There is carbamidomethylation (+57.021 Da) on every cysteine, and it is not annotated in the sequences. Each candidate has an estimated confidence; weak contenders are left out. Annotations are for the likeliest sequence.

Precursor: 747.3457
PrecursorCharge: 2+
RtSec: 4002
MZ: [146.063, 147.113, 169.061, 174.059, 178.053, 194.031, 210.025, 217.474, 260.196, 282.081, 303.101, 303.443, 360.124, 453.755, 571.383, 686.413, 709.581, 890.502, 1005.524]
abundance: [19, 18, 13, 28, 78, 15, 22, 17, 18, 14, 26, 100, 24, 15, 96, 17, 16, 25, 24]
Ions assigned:
y5 571.383
b1 174.059
b2 303.101
y8 890.502
y9 1005.524
b3 360.124
a1 146.063
y2 260.196
y1 147.113
y6 686.413
Match: [+42.0106]-MEGEDGFDPTLLK
How sure: 99%
Also possible: none close
Molecular formula: C65H100N14O24S
Monoisotopic mass: 1492.6756 Da
Matched intensity: 50%
Protein: Eukaryotic translation initiation factor 2 subunit 2 (Dvir\GJ13811, B4LGP4)
Organism: Drosophila virilis
Residues the ladder does not order: G6-F7, P9-L11

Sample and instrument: The sample was obtained from Drosophila virilis. Sample conditions: treatment: FLAG-only control pull-down; extract: anti-FLAG affinity purification, on-bead tryptic digest. The proteins had been digested by trypsin. Data were collected with HCD fragmentation on Q Exactive HF.